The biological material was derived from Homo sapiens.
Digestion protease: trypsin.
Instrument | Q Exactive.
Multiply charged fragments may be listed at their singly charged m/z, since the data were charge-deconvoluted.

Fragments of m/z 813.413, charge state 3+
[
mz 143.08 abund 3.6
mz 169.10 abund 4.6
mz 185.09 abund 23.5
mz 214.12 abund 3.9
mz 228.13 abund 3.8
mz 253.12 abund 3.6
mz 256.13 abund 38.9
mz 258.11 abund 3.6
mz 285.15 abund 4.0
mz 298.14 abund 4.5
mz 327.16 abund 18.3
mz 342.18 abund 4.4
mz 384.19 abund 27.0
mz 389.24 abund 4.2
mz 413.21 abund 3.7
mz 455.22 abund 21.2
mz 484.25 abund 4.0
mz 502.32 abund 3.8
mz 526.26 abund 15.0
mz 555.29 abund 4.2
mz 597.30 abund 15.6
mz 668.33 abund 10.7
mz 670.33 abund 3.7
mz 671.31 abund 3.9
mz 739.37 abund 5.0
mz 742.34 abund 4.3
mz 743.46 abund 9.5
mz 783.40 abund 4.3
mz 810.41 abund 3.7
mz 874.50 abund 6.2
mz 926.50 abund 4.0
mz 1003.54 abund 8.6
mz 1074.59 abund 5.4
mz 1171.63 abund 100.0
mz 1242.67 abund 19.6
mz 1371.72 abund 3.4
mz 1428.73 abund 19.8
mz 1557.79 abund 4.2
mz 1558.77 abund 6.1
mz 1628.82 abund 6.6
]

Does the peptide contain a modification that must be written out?
Yes, list acetylation on the N-terminus.

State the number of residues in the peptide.
It has 27 residues.

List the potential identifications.
[+42.0106]-AAAAGAAAAAAAEGEAPAEMGALLLEK
Conf.: very high, 99%

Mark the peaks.
1171.63,y11
256.13,b3
384.19,b5
185.09,b2
455.22,b6
1428.73,y14
1242.67,y12
327.16,b4
597.30,b8
526.26,b7
668.33,b9
743.46,y7
1003.54,y9
1628.82,y16
874.50,y8
1074.59,y10
739.37,b10
169.10,AP internal
298.14,EAP internal
1557.79,y15
389.24,y3
285.15,AAAA internal
214.12,AAA internal
228.13,a3
502.32,y4
810.41,b11
258.11,AEG internal
143.08,AA internal
1371.72,y13

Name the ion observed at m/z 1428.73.
The ion y14 accounts for m/z 1428.73: the last 14 residues (GEAPAEMGALLLEK), charge 1+.

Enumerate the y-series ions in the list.
y3, y4, y7, y8, y9, y10, y11, y12, y13, y14, y15 and y16.

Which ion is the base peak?
The m/z 1171.63 peak is y11, meaning the last 11 residues (PAEMGALLLEK), charge 1+.

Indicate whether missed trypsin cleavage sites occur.
No missed cleavages.